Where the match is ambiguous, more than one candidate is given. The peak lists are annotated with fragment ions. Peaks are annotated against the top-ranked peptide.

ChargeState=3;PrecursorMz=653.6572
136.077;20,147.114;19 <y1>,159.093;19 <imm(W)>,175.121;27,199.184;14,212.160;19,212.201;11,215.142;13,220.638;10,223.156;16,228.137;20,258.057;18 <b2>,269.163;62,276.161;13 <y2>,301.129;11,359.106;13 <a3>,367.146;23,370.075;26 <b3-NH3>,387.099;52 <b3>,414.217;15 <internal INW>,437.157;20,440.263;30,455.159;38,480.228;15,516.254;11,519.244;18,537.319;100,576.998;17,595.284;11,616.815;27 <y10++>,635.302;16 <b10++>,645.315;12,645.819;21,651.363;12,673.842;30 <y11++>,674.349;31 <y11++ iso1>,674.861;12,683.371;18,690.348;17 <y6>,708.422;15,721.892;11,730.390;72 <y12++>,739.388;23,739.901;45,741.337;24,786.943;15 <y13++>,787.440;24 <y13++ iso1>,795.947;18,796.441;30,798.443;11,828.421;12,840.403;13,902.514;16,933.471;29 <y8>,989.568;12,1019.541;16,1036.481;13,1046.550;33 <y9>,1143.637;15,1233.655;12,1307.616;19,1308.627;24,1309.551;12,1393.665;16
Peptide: C(+57.02)N(-17.03)EIINWLDKNQTAEK
Reliability: likely, 75%
Other candidates: other - long shot, 25%
Observed mass: 1957.950 Da

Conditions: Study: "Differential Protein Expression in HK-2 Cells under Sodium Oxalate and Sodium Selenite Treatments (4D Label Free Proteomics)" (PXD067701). Origin (species): Homo sapiens. Sample conditions: strain: HK-2; material: cells. Protease: trypsin. The spectra come from Q Exactive, and fragmentation was by HCD.